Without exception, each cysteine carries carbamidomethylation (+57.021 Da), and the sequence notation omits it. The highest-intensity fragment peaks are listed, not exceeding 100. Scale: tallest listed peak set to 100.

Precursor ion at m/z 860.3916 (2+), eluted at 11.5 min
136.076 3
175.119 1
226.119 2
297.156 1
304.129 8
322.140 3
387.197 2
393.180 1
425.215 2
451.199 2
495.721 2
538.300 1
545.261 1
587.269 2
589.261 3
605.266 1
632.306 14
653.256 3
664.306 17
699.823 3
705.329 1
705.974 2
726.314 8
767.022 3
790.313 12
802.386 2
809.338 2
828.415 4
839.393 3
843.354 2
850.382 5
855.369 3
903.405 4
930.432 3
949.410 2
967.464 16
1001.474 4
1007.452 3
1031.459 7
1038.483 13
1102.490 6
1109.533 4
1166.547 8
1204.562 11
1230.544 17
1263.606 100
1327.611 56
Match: GTYAPGAAGAIHSDM(+15.99)ER, high, 99%
Modified residues: oxidation on M15; Cleavages seen: 11 of 16; Protein match: Obg-like ATPase homolog (PPAR00522_LOCUS8936, A0A7S0UYI7); Location: 328-344; Observed mass: 1718.769 Da
Matched peaks: {"Y immonium": 136.076, "y1": 175.119, "internal-APG": 226.119, "internal-APGA": 297.156, "b3-H2O": 304.129, "b3": 322.140, "y3-CH4SO": 387.197, "b4": 393.180, "internal-PGAAGA": 425.215, "y3": 451.199, "y11++": 587.269, "y5-CH4SO": 589.261, "y13-CH4SO++": 632.306, "y5": 653.256, "y13++": 664.306, "y14++": 699.823, "y6-CH4SO": 726.314, "y6": 790.313, "y7": 903.405, "y9-CH4SO": 967.464, "y9": 1031.459, "y10": 1102.490, "y11-CH4SO": 1109.533, "y12-CH4SO": 1166.547, "y12": 1230.544, "y13-CH4SO": 1263.606, "y13": 1327.611}

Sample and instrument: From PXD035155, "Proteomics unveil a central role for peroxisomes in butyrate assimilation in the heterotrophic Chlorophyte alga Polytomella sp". Organism: Polytomella sp. SAG 198.80. Sample details: strain: SAG 198.80; material: cells; medium: HBP medium with butyrate (1 gC/L); time: exponential growth phase. Proteolysis was carried out with trypsin. MS instrument: Q Exactive HF.